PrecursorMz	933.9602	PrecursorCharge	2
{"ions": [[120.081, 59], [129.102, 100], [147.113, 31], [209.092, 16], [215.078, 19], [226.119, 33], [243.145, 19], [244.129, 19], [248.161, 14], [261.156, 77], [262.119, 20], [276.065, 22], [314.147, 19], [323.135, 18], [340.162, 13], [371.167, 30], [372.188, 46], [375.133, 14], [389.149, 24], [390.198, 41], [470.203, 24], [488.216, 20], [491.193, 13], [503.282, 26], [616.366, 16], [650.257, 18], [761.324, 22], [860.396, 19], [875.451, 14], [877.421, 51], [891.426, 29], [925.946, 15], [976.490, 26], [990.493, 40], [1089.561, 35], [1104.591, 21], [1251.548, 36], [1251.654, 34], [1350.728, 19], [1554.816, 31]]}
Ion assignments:
mz,ion
147.113,y1+
261.156,y2+
390.198,y3+
503.282,y4+
616.366,y5+
891.426,y7+
990.493,y8+
1089.561,y9+
650.257,b5+
877.421,b7+
976.490,b8+
1251.548,b10+
129.102,y1-H2O+
243.145,y2-H2O+
244.129,y2-NH3+
372.188,y3-H2O+
761.324,b6-NH3+
860.396,b7-NH3+
262.119,int. FN
276.065,int. C[Carbamidomethyl]D
375.133,int. VC[Carbamidomethyl]D
389.149,int. C[Carbamidomethyl]DL
488.216,int. VC[Carbamidomethyl]DL
120.081,F immonium
Match: [Gln->pyro-Glu]-QYFNNKVVC[Carbamidomethyl]DLIENK [99%]
Modifications: cyclisation to pyroglutamate on the N-terminus and carbamidomethylation on C9
Molecular formula: C83H127N21O26S
Calculated mass: 1865.8982 Da
Mass error: +4.1 ppm
Intensity explained: 71%
Bond coverage: 9 of 14
Protein: Unconventional myosin-If (MYO1F, O00160)
Position in protein: 437-451
Order taken from the database: Q1-N5, C9-D10

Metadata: The sample originates from Homo sapiens. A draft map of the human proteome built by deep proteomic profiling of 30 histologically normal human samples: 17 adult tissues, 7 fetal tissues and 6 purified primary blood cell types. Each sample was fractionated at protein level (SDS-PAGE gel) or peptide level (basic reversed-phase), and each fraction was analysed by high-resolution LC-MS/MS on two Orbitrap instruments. Fragmentation | HCD.